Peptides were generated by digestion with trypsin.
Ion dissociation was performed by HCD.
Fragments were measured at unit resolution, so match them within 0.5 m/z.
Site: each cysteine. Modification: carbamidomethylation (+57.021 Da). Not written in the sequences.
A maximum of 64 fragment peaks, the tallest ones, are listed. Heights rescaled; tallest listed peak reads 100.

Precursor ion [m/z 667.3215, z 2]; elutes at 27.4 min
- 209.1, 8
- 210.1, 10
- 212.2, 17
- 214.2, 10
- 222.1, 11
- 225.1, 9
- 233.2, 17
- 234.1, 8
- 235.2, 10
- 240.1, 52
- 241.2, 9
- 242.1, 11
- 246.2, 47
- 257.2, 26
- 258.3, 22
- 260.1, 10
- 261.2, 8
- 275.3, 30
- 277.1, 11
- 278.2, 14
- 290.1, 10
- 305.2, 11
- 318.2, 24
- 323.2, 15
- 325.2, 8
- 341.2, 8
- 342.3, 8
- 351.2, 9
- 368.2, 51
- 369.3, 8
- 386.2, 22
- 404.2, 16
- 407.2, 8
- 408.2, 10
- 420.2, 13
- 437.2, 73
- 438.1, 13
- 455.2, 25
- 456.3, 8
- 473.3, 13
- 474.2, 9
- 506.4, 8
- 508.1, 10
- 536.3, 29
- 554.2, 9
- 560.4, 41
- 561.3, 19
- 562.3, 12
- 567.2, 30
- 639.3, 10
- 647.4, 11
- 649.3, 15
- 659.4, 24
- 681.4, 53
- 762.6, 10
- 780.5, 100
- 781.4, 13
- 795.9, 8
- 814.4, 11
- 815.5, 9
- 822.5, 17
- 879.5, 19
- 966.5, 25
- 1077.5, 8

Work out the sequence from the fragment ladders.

The neutral mass is 1332.628 Da for the 2+ precursor at m/z 667.3215.

y ions: C-terminus first, starting mass water plus a proton (19.018):
y2 275.3: +256.3 = tentatively K/Q + K/Q
y3 404.2: +128.9 = E
y4 567.2: +163.0 = Y
y5 681.4: +114.2 = N
y6 780.5: +99.1 = V
y7 879.5: +99.0 = V
y8 966.5: +87.0 = S
From the end of the y ladder to the whole peptide (MH+): 367.1 = an unresolved gap

Reading from the N-terminal end, the b series starts at a proton (1.007):
b? 240.1: +239.1 = an unresolved gap
b? 368.2: +128.1 = K/Q
b? 455.2: +87.0 = S
b? 554.2: +99.0 = V

These singly charged ions give only part of the sequence: {239.1}(K/Q)SVVNYE{256.3}.

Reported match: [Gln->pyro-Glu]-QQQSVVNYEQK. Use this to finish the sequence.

Gap 239.1 -> [Gln->pyro-Glu]-QQ (239.091)
Gap 256.3 -> QK (256.154)
The peptide's calculated mass is 1332.631 Da.

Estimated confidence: 0.99
Labelled peaks:
275.3  y2
404.2  y3
567.2  y4
681.4  y5
341.2  y5 2+
780.5  y6
879.5  y7
966.5  y8
240.1  b2
368.2  b3
455.2  b4
554.2  b5
257.2  y2-H2O
386.2  y3-H2O
1077.5  y9-NH3
222.1  b2-H2O
351.2  b3-NH3
437.2  b4-H2O
536.3  b5-H2O
212.2  a2
369.3  b3 iso1
456.3  b4 iso1
781.4  y6 iso1